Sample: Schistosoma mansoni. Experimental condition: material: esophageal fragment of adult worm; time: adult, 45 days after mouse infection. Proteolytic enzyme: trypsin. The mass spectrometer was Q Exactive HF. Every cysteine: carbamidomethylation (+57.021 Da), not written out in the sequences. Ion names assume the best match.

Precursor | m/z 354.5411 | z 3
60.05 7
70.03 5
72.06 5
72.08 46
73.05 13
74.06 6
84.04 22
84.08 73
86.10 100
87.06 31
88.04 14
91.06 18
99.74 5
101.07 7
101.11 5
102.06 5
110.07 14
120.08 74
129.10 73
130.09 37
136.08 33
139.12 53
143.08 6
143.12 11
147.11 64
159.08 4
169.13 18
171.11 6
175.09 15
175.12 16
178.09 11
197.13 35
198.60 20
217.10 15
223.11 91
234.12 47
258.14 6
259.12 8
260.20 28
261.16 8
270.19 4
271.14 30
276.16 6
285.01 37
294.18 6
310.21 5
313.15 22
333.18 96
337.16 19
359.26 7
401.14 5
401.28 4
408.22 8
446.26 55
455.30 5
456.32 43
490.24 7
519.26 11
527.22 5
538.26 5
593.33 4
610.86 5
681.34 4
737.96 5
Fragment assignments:
mz,ion
72.08,imm V
74.06,y(1)^2
84.04,imm Q-NH3
84.08,imm K-NH3
86.10,imm L/I
101.07,imm Q
101.11,a(1)
120.08,imm F
129.10,y(1)-H2O
130.09,y(1)-NH3
147.11,y(1)
261.16,y(3)
408.22,y(4)
455.30,b(5)
519.26,y(5)-NH3
Peptide: KVGIGAQFGGK
Chance of being right: 0.90
Mods: none; Chemical formula: C48H80N14O13; Theoretical neutral mass: 1060.6029 Da; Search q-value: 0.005; Order not shown by the fragments: K1-G5, A6-Q7